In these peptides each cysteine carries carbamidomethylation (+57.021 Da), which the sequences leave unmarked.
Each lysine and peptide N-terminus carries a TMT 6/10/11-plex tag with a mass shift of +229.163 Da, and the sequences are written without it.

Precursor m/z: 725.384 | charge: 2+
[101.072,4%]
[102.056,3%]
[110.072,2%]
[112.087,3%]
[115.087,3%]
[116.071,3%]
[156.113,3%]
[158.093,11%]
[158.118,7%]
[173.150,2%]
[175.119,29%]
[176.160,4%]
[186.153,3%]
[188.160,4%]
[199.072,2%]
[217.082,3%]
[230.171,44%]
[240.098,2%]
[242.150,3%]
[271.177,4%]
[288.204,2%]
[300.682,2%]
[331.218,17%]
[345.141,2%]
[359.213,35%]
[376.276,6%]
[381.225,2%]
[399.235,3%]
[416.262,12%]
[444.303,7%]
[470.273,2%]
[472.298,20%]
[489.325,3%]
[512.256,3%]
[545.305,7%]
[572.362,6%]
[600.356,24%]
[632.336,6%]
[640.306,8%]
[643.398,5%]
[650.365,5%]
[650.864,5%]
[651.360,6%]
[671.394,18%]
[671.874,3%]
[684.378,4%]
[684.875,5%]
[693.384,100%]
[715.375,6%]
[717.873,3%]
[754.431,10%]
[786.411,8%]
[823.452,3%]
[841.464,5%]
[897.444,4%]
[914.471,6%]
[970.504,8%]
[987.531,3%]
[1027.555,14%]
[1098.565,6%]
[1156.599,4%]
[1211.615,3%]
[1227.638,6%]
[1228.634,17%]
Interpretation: ELQAM[Oxidation]SEQLR - confident
Modifications: oxidation on M5
Monoisotopic mass: 1448.7496 Da
Source protein: Ran-binding protein 9 (Ranbp9, P69566)
Location: 550-559
Residues whose order the peaks leave open: none
Annotated peaks: 693.384 -> precursor-64^2, 230.171 -> intact tag, 359.213 -> b1, 175.119 -> y1, 600.356 -> b3, 472.298 -> b2, 671.394 -> b4, 331.218 -> a1, 1027.555 -> y9-64, 416.262 -> y3, 158.093 -> y1-17, 754.431 -> b5-64, 786.411 -> y7-64, 970.504 -> b7-64, 545.305 -> y4, 444.303 -> a2, 1098.565 -> b8-64, 914.471 -> y8-64, 632.336 -> y5, 572.362 -> a3, 715.375 -> y6-64, 841.464 -> b6-64, 643.398 -> a4, 271.177 -> y2-17, 101.072 -> Imm-Q, 112.087 -> Imm-R-17, 399.235 -> y3-17, 102.056 -> Imm-E, 345.141 -> internal SEQ, 288.204 -> y2

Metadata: The sample derives from Mus musculus. Sample details: strain: C57BL/6 background; material: tibialis anterior muscle; health: mixed: healthy and Duchenne muscular dystrophy models; time: 16 weeks of age; multiplexed genotypes: wild type, mdx, mdx52 (3 mice each); fraction: IEF fraction 43. The digesting enzyme was trypsin. Instrument and fragmentation method: Q Exactive, HCD.